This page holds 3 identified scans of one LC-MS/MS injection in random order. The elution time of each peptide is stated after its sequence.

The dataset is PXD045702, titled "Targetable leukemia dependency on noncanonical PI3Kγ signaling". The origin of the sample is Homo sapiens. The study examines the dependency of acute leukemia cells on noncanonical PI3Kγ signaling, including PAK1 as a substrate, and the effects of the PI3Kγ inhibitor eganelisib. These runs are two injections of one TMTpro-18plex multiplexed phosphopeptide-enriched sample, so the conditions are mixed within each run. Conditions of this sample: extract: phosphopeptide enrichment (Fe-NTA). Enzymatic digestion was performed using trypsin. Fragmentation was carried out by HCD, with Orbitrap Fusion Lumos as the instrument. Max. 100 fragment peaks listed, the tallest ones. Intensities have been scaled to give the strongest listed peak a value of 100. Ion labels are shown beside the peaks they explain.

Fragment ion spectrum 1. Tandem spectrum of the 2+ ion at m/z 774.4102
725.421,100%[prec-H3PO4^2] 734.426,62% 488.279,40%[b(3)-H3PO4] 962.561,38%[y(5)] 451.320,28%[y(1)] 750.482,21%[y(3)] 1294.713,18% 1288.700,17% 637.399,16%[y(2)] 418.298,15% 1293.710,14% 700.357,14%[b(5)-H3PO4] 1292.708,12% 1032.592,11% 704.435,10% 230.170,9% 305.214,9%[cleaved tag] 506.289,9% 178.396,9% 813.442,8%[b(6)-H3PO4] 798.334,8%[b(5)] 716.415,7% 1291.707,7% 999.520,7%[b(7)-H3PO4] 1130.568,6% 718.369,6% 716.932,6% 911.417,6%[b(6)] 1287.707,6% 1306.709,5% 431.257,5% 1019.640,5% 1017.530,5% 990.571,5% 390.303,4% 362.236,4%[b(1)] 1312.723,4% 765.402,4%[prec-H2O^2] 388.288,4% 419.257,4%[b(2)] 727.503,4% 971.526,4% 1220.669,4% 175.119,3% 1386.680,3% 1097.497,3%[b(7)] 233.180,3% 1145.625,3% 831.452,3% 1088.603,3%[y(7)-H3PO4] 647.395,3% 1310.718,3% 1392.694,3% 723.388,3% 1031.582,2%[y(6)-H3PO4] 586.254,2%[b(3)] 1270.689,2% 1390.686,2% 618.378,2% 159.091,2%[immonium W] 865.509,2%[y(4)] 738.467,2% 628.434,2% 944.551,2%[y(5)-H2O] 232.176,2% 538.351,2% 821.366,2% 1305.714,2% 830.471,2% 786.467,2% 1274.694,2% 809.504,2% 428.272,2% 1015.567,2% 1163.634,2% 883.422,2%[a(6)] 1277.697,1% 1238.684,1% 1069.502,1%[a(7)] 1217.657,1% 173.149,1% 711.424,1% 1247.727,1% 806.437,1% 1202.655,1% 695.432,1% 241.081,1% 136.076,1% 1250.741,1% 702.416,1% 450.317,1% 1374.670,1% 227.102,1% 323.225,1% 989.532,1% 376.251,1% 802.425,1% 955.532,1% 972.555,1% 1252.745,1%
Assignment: (tmtpro)-GGS(ph)PDLWK(tmtpro)
Certainty: 0.99
RT: 54.5 min

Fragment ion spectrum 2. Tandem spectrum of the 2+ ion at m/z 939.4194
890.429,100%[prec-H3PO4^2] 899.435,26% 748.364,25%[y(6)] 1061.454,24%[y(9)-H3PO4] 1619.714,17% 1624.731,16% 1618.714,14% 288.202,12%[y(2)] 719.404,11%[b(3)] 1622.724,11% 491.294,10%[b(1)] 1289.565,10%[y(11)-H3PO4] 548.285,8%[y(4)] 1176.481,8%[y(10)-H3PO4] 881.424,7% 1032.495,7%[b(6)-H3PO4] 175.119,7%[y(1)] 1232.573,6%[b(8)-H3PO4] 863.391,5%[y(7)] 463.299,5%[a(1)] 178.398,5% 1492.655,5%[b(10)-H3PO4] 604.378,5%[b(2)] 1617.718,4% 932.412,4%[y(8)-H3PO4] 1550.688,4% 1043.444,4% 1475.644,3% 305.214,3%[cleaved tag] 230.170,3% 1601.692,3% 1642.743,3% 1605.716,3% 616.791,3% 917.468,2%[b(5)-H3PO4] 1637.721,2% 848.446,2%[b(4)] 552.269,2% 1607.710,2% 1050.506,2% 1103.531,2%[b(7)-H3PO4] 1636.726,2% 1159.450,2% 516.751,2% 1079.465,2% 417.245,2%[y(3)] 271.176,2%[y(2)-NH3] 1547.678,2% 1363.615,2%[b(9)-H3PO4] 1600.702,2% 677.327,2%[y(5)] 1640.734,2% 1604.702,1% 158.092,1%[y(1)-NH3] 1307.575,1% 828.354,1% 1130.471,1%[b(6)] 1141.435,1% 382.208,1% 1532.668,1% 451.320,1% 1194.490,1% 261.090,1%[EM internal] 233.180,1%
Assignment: (tmtpro)-WLDES(ph)DAEMELR
Certainty: 0.99
RT: 83.4 min

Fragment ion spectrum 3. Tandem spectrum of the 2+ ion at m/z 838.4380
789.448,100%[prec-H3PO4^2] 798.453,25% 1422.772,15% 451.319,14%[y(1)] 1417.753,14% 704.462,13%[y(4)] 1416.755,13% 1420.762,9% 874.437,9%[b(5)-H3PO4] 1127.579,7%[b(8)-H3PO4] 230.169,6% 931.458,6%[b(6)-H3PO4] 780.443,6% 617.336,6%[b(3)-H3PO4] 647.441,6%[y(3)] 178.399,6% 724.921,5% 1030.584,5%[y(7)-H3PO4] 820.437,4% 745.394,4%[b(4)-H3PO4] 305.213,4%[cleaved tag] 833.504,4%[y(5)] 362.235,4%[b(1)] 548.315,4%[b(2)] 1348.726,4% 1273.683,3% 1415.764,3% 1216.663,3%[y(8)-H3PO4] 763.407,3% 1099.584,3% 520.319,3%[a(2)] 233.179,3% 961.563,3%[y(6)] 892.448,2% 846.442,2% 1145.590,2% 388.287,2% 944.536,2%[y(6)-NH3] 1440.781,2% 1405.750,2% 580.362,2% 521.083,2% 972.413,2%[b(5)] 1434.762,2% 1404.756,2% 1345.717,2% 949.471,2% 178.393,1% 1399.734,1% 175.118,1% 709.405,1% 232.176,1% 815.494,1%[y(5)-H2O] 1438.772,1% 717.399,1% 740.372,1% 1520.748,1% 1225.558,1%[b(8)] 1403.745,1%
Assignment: (tmtpro)-GWS(ph)QEGPVK(tmtpro)
Certainty: 0.99
RT: 44.0 min